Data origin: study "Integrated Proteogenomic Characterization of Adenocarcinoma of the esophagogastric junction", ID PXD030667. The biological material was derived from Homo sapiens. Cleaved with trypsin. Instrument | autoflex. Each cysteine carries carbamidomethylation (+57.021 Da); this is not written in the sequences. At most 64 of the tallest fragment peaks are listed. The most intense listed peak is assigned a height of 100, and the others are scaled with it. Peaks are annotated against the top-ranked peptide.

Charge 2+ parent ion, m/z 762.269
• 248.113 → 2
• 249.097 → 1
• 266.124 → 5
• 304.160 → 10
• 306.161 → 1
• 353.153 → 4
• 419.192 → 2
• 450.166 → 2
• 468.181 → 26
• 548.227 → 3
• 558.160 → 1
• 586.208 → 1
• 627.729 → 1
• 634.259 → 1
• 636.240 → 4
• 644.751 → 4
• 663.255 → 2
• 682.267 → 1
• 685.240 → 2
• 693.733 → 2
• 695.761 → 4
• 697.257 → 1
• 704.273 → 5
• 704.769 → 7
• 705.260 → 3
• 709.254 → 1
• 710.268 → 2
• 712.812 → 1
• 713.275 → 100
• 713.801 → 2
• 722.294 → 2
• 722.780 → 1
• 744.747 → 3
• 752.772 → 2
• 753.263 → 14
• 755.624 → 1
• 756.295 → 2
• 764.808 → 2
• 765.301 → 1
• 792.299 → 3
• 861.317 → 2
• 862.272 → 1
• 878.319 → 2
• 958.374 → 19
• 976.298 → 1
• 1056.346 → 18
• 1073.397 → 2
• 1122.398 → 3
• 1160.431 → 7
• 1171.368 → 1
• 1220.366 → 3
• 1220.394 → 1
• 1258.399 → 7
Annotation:
248.113,b2-H2O
249.097,b2-NH3
266.124,b2
304.160,y2
353.153,b3
450.166,b4-H2O
468.181,b4
548.227,y4
634.259,b6-H3PO4
644.751,y11-H3PO4++
663.255,y5
693.733,y11++
713.275,prec-H3PO4++
753.263,prec-H2O++
792.299,y6
861.317,y7-H3PO4
878.319,b8-H3PO4
958.374,y8-H3PO4
976.298,b8
1056.346,y8
1073.397,y9-H3PO4
1122.398,b10-H3PO4
1160.431,y10-H3PO4
1171.368,y9
1220.366,b10
1258.399,y10
First choice: HQSDPS[Phospho]EDEDER (99%)
Modified residues: phosphorylation on S6 | Elemental formula: C55H83N18O31P | Matched intensity: 81% | Bond coverage: 8 of 11 | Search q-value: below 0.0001 | Organism: Homo sapiens | Observed mass: 1522.523 Da